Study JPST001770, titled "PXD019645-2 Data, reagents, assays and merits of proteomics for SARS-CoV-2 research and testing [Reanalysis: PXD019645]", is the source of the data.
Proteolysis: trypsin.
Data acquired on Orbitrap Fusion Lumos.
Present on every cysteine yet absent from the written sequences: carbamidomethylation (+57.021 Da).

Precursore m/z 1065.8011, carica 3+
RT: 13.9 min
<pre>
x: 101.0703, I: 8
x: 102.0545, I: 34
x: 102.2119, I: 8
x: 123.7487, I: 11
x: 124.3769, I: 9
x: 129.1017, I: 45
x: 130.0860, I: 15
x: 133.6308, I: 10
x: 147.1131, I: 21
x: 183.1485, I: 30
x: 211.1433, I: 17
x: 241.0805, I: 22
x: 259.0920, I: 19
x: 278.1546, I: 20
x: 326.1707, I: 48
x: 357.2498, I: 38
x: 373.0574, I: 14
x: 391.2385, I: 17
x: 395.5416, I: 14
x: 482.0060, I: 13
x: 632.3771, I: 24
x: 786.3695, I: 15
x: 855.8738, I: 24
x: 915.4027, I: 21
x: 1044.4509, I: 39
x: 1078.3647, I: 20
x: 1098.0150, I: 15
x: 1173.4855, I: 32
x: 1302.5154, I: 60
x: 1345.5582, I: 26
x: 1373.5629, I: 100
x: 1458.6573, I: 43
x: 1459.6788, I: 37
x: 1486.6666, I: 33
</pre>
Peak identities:
  147.11 y1
  278.15 y2
  391.24 y3
  632.38 y5
  786.37 b6
  915.40 b7
  1044.45 b8
  1173.49 b9
  1302.52 b10
  1373.56 b11
  1486.67 b12
  129.10 y1-H2O
  130.09 y1-NH3
  1458.66 a12
  183.15 LP-CO internal
  211.14 LP internal
  241.08 EE-H2O internal
  259.09 EE internal
  326.17 PLD internal
  101.07 imm. Q
  102.05 imm. E
Best hit: IEREEEEEEEALPLDMM(+15.99)DEDDLQLMK
Probability: 0.45
Could also be: IEREEEEEEEALPLDM(+15.99)MDEDDLQLMK (confidence 0.45)
Same sequence; the site is what is uncertain.
Observed mass: 3194.381 Da